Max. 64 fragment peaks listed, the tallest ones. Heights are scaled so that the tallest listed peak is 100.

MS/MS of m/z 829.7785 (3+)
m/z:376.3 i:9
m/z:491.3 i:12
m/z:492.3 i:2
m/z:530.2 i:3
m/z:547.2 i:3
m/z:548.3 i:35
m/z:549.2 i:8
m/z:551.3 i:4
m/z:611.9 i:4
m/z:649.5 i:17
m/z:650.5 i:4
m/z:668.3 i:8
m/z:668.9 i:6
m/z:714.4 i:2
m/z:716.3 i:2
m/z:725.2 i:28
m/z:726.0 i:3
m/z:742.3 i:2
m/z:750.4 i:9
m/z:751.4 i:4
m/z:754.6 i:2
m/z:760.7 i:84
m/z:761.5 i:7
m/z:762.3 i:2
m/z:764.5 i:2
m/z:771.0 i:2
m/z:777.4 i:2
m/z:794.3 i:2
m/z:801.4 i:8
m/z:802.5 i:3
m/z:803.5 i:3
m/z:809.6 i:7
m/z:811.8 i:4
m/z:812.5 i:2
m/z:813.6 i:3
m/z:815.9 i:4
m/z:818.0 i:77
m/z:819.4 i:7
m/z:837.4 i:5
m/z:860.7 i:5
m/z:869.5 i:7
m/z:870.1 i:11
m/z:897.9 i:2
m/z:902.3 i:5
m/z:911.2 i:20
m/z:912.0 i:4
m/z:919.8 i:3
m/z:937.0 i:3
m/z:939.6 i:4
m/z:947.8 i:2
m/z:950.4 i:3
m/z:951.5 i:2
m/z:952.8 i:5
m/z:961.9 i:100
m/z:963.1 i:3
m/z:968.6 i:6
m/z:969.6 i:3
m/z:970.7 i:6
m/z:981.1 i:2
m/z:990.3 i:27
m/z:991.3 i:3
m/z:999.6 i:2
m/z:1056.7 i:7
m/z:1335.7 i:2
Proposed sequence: (+229.16)-ASYPGLQFEIIAMSTTGDK(+229.16) 99%
Modifications: a TMT 6/10/11-plex tag on the N-terminus and a TMT 6/10/11-plex tag on K19 | Error: +0.2 ppm | Share of listed intensity explained: 64% | Protein's organism: Homo sapiens
Ions assigned:
y1	376.3
y2	491.3
y2 13C	492.3
y3	548.3
y3 13C	549.2
b3	551.3
b9²⁺	611.9
y4	649.5
y4 13C	650.5
b11²⁺	725.2
y5	750.4
y5 13C	751.4
b12²⁺	760.7
y6	837.4
b14²⁺	869.5
b15-H2O²⁺	911.2
b16-H2O²⁺	961.9
y7	968.6
y7 13C	969.6
b16²⁺	970.7
b17-H2O²⁺	990.3
b18²⁺	1056.7
b10	1335.7

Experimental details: This one is from Homo sapiens. Experimental condition: fraction: 17. Digestion of the proteins employed trypsin. How were the spectra acquired? On Orbitrap Fusion Lumos, using CID. Fragment tolerance: 0.5 m/z.